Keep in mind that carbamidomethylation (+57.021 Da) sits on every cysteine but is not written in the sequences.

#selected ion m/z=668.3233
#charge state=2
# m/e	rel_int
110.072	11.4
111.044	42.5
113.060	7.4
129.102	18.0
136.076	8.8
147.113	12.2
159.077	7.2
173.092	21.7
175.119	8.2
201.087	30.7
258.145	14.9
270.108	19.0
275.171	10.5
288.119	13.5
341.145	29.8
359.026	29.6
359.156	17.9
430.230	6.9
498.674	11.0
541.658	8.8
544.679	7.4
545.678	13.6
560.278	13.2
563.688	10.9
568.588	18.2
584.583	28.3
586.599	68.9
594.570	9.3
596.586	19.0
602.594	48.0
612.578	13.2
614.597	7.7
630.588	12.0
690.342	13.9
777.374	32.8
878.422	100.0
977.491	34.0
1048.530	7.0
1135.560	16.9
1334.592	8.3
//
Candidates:
* AESAVTSSDNVQK, probability 0.99
Molecular formula: C53H90N16O24 | Calculated mass: 1334.6314 Da | Error: +0.5 ppm | Matched intensity: 49% | Backbone bonds with an ion: 8 of 12 | Protein match: Protein GRIP isoform X1 (LOC107804362, A0A1S4B481) | Order not fixed by the main ion series: A1-E2, S8-V11
Annotation: 878.42 y8; 977.49 y9; 777.37 y7; 201.09 b2; 341.15 b4-H2O; 173.09 a2; 270.11 b3-H2O; 129.10 y1-H2O; 359.16 b4; 1135.56 y11; 258.15 y2-NH3; 690.34 y6; 288.12 b3; 147.11 y1; 275.17 y2; 159.08 int SA; 1048.53 y10

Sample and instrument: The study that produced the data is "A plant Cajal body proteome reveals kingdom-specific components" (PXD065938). Organism: Nicotiana benthamiana. The study isolates plant Cajal bodies from Nicotiana benthamiana leaves by fluorescence-activated nuclei and particle sorting of coilin-GFP-labelled particles and profiles them by label-free proteomics against nuclear input and negative-control samples. TurboID proximity labelling with Cajal body proteins as baits, against free TurboID, complements the isolated proteome. The deposited runs are search-engine peak list partitions, each pooling spectra from all samples of one experiment. Recorded for this sample: material: leaf; extract: streptavidin-enriched biotinylated proteins; treatment: biotin labelling; method: Q Exactive HF, top7; pooled peak list. Digestion enzyme: trypsin. Peaks come from MaxQuant's processed lists, in which most multiply charged fragments are given as 1+.